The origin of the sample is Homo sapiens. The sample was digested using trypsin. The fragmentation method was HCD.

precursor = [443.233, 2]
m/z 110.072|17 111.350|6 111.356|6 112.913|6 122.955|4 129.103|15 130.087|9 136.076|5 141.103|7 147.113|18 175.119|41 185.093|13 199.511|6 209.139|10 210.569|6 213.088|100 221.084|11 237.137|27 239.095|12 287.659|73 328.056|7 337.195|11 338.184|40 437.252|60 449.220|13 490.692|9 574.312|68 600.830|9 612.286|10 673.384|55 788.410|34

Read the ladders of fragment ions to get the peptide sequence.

The neutral mass of the precursor (m/z 443.233, 2+) is 884.451 Da.

y ions, from the C-terminus, starting at water plus a proton (19.018):
y1 175.119: +156.101 = R
y2 338.184: +163.065 = Y
y3 437.252: +99.068 = V
y4 574.312: +137.060 = H
y5 673.384: +99.072 = V
y6 788.410: +115.026 = D
Between the last y ion and the whole peptide (MH+): 97.05 = P

We read the b series from the N-terminus, starting from a proton (1.007):
b2 213.088: +212.081 = a gap consistent with D + P
b4 449.220: +236.132 = a gap consistent with H + V
Interval from the last b ion to the full peptide (MH+ less H2O): 418.23 = a gap that this step does not resolve

The matched peptide reads PDVHVYR and has a calculated mass of 884.450 Da.

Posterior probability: 99%
Assignments:
| m/z | ion |
|---|---|
| 175.12 | y1 |
| 338.18 | y2 |
| 437.25 | y3 |
| 574.31 | y4 |
| 287.66 | y4^2+ |
| 673.38 | y5 |
| 337.20 | y5^2+ |
| 788.41 | y6 |
| 213.09 | b2 |
| 449.22 | b4 |
| 185.09 | a2 |
| 209.14 | int(VH-CO) |
| 237.14 | int(VH) |
| 110.07 | immonium H |
| 136.08 | immonium Y |